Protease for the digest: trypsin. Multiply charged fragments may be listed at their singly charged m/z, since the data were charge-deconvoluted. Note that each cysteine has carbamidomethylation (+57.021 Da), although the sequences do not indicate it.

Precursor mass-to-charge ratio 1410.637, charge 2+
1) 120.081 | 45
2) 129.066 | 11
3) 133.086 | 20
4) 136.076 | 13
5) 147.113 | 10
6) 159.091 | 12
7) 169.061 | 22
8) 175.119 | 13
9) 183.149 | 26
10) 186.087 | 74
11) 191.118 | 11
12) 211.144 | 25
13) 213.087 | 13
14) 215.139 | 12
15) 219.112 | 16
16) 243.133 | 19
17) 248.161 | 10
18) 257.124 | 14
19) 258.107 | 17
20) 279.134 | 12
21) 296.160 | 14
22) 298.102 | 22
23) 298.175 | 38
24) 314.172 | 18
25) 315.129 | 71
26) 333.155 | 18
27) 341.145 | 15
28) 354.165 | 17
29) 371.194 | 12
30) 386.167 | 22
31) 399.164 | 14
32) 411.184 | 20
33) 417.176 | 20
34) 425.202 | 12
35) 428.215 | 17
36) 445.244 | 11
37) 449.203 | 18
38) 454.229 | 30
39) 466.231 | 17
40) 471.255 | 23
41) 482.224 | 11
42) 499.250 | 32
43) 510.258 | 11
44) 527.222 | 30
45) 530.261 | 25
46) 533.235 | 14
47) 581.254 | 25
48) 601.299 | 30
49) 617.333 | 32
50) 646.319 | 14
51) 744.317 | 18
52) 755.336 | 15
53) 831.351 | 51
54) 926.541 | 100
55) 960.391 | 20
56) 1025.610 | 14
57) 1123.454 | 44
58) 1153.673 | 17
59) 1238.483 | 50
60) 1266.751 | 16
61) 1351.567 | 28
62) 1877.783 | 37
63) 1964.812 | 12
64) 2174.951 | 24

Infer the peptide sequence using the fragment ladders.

Charge 2+ and m/z 1410.637 put the neutral mass of the precursor at 2819.259 Da.

In the y series, reading runs from the C-terminus and begins at water plus a proton (19.018):
y1 147.113: +128.095 = K
y2 248.161: +101.048 = T
y ion 466.231: +218.070 = a gap that fits A + M(+15.99), or M + S (order open)
y ion 581.254: +115.023 = D
y ion 744.317: +163.063 = Y
y ion 831.351: +87.034 = S
y ion 960.391: +129.040 = E
y ion 1123.454: +163.063 = Y
y ion 1238.483: +115.029 = D
y ion 1351.567: +113.084 = L/I
y ion 1877.783: +526.216 = an unresolved gap
y ion 1964.812: +87.029 = S
y ion 2174.951: +210.139 = a gap that fits L/I + P (order open)
Interval from the last y ion to the full peptide (MH+): 645.32 = an unresolved gap

The b-ion series, read from the N-terminus, with a start of 1.007 (one proton):
b2 186.087: +185.080 = a gap that fits A + N, or G + Q (order open)
b3 315.129: +129.042 = E
b4 428.215: +113.086 = L/I
b5 499.250: +71.035 = A
b6 646.319: +147.069 = F

Combined: [185.080 Da]ELAF[210.139 Da]S[526.216 Da]LDYESYD[218.070 Da]TK. These steps give only the mass of each gap. L = Leu or Ile.

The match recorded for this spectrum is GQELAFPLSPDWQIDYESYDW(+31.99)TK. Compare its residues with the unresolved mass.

185.080 Da is GQ, whose residues add up to 185.080.
210.139 Da is PL, whose residues add up to 210.137.
526.216 Da is PDWQ, whose residues add up to 526.218.
218.070 Da is W(+31.99), whose residues add up to 218.069.
The peptide's calculated mass is 2819.260 Da.

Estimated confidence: 0.90
Explained peaks: [(120.081, "immonium F"), (136.076, "immonium Y"), (147.113, "y1"), (159.091, "immonium W"), (169.061, "b2-NH3"), (183.149, "internal PL-CO"), (186.087, "b2"), (191.118, "internal AF-CO"), (211.144, "internal PL"), (213.087, "internal PD"), (215.139, "internal EL-CO"), (219.112, "internal AF"), (243.133, "internal EL"), (248.161, "y2"), (258.107, "internal QE"), (296.160, "internal ELA-H2O"), (298.102, "b3-NH3"), (298.175, "internal PLS"), (314.172, "internal ELA"), (315.129, "b3"), (371.194, "internal QEL"), (399.164, "internal PDW"), (411.184, "b4-NH3"), (428.215, "b4"), (445.244, "internal FPLS"), (449.203, "y3-NH3"), (466.231, "y3"), (471.255, "a5"), (482.224, "b5-NH3"), (499.250, "b5"), (510.258, "internal PLSPD"), (527.222, "internal PDWQ"), (581.254, "y4"), (646.319, "b6"), (744.317, "y5"), (755.336, "internal PDWQID"), (831.351, "y6"), (960.391, "y7"), (1123.454, "y8"), (1238.483, "y9"), (1351.567, "y10"), (1877.783, "y14"), (1964.812, "y15"), (2174.951, "y17")]